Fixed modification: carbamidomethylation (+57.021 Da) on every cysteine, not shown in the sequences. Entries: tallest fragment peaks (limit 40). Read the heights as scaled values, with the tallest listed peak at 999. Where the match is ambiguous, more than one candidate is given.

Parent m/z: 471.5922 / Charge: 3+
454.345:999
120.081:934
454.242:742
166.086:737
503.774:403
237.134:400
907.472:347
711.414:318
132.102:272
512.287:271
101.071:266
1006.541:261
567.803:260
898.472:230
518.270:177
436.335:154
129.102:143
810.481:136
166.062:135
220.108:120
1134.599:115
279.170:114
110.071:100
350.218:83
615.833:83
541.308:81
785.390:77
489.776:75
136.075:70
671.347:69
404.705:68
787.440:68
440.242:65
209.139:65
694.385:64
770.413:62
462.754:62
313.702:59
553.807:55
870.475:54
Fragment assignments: 101.071 immonium Q, 110.071 immonium H, 120.081 immonium F, 166.086 y1, 209.139 a2, 237.134 b2, 279.170 y2, 350.218 b3, 454.242 b9^2, 503.774 b10^2, 567.803 b11^2, 615.833 b12-NH3^2, 907.472 b9, 1006.541 b10, 1134.599 b11
Call: VHLSRGGAEVQIF
Confidence: firm, 99%
PTMs: none; Molecular formula: C63H101N19O18; Calculated monoisotopic mass: 1411.7572 Da; Precursor mass error: -1.7 ppm; Matched intensity: 56%; Precursor neutral mass: 1411.755 Da

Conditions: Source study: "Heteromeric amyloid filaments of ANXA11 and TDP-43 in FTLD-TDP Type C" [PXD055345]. The origin of the sample is Homo sapiens. Experimental condition: material: prefrontal cortex, sarkosyl-insoluble filament extract; clinical group: FTLD-TDP type C; extract: sarkosyl-insoluble, chymotrypsin digest; fraction: 4. Digestion of the proteins employed chymotrypsin. Acquisition details: instrument Q Exactive Plus, fragmentation HCD.